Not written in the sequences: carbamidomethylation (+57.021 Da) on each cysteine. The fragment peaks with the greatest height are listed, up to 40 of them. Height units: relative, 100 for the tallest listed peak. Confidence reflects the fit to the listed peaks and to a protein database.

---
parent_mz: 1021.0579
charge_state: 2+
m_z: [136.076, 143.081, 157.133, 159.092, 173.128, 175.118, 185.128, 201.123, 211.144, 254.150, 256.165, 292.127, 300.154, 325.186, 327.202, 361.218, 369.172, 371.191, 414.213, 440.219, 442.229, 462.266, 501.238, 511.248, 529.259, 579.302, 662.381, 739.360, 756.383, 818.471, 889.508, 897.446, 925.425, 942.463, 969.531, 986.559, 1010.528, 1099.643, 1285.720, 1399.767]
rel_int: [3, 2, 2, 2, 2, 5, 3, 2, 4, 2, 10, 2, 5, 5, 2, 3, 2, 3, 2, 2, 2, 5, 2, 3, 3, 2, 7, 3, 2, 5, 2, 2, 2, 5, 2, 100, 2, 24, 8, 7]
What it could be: {"AALADSLNWLPAGVTVTSVR": 0.99}
Formula: C91H149N25O28; Precursor error: +0.4 ppm; Explained intensity: 92%; Neutral mass: 2040.101 Da
Peak identities:
  175.118 y1+
  361.218 y3+
  462.266 y4+
  662.381 y6+
  818.471 y8+
  889.508 y9+
  986.559 y10+
  1099.643 y11+
  1285.720 y12+
  1399.767 y13+
  143.081 b2+
  256.165 b3+
  327.202 b4+
  442.229 b5+
  529.259 b6+
  756.383 b8+
  942.463 b9+
  969.531 y10-NH3+
  511.248 b6-H2O+
  739.360 b8-NH3+
  157.133 AL-CO internal
  173.128 SL-CO internal
  185.128 AL internal
  201.123 SL internal
  211.144 LP internal
  300.154 LAD internal
  325.186 PAGV internal
  371.191 ALAD internal
  414.213 LNW internal
  159.092 imm W

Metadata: Proteolysis was carried out with trypsin. Spectrometer: Q Exactive. Multiply charged fragments may be listed at their singly charged m/z, since the data were charge-deconvoluted.